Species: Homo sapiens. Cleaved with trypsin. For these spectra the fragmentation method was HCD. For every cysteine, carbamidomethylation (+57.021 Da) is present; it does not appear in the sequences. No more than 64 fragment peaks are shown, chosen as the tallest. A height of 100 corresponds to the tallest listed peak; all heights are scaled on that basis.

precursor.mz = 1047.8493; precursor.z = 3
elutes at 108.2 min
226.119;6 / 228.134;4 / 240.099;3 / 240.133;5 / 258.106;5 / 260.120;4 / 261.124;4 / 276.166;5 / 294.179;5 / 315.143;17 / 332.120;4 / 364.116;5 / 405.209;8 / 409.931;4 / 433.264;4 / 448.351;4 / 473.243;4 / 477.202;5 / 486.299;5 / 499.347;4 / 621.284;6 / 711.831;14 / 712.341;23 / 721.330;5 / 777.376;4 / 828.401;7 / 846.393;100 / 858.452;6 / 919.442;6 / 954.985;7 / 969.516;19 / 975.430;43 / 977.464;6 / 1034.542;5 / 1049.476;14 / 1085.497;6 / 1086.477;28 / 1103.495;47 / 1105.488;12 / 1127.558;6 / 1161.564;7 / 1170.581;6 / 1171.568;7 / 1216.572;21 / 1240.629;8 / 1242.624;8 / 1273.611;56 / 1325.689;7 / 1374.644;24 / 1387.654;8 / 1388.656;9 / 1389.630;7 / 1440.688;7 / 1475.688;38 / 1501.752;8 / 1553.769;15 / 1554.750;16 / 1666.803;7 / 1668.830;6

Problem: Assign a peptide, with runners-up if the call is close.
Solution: SEM[Oxidation]IEKPLFDFSLITTGIQEPQTDETR, 99%

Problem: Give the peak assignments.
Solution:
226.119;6 int. PQ / 228.134;4 n/a / 240.099;3 int. QE-H2O / 240.133;5 n/a / 258.106;5 int. QE / 260.120;4 n/a / 261.124;4 int. M[Oxidation]I / 276.166;5 y2+ / 294.179;5 n/a / 315.143;17 n/a / 332.120;4 n/a / 364.116;5 b3+ / 405.209;8 y3+ / 409.931;4 n/a / 433.264;4 n/a / 448.351;4 n/a / 473.243;4 n/a / 477.202;5 b4+ / 486.299;5 n/a / 499.347;4 n/a / 621.284;6 y5+ / 711.831;14 b12-H2O++ / 712.341;23 n/a / 721.330;5 n/a / 777.376;4 b13++ / 828.401;7 n/a / 846.393;100 y7+ / 858.452;6 n/a / 919.442;6 n/a / 954.985;7 n/a / 969.516;19 n/a / 975.430;43 y8+ / 977.464;6 n/a / 1034.542;5 n/a / 1049.476;14 n/a / 1085.497;6 y9-H2O+ / 1086.477;28 y9-NH3+ / 1103.495;47 y9+ / 1105.488;12 n/a / 1127.558;6 n/a / 1161.564;7 n/a / 1170.581;6 n/a / 1171.568;7 n/a / 1216.572;21 y10+ / 1240.629;8 n/a / 1242.624;8 n/a / 1273.611;56 y11+ / 1325.689;7 n/a / 1374.644;24 y12+ / 1387.654;8 n/a / 1388.656;9 n/a / 1389.630;7 n/a / 1440.688;7 b12+ / 1475.688;38 y13+ / 1501.752;8 n/a / 1553.769;15 b13+ / 1554.750;16 n/a / 1666.803;7 n/a / 1668.830;6 n/a

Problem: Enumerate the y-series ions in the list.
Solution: y2, y3, y5, y7, y8, y9, y10, y11, y12 and y13.

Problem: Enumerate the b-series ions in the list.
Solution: b3, b4, b12 and b13.

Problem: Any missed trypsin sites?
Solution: Zero missed sites.